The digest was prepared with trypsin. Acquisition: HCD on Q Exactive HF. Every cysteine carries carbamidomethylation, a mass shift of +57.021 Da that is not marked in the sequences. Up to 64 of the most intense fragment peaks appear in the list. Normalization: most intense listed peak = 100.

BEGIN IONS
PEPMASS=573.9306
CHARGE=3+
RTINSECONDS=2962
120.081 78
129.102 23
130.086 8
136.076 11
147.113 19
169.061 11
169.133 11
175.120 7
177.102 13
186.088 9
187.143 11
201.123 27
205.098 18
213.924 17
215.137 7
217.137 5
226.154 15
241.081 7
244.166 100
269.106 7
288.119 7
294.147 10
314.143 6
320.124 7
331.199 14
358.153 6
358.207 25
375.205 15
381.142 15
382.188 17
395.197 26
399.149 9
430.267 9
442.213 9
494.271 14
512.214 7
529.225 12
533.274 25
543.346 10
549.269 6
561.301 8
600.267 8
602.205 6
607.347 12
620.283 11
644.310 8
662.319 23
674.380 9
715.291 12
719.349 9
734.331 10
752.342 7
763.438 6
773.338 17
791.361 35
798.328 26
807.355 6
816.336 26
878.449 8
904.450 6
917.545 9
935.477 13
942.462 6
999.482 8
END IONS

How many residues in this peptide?
15 residues in total.

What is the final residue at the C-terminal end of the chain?
Lysine (K).

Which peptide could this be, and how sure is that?
LMHM(ox)ADTIEEGTMPK
Conf.: highly likely, 90%
Close rivals: LM(ox)HMADTIEEGTMPK, less likely, 10%
Localization is not certain.

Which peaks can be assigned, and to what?
129.102  y(1)-H2O+
130.086  y(1)-NH3+
147.113  y(1)+
217.137  a(2)+
226.154  y(2)-H2O+
244.166  y(2)+
288.119  int ADT
358.153  b(6)++
375.205  y(3)+
382.188  b(3)+
529.225  b(4)+
533.274  y(5)+
600.267  b(5)+
644.310  y(6)-H2O+
662.319  y(6)+
715.291  b(6)+
752.342  b(7)-CH4SO+
773.338  y(7)-H2O+
791.361  y(7)+
798.328  b(7)-H2O+
816.336  b(7)+
904.450  y(8)+

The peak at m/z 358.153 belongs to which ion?
m/z 358.153 is assigned as b(6)++, that is, the first 6 residues (LMHMAD), charge 2+.

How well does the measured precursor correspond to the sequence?
With a calculated m/z of 573.9299, the error comes to +1.3 ppm.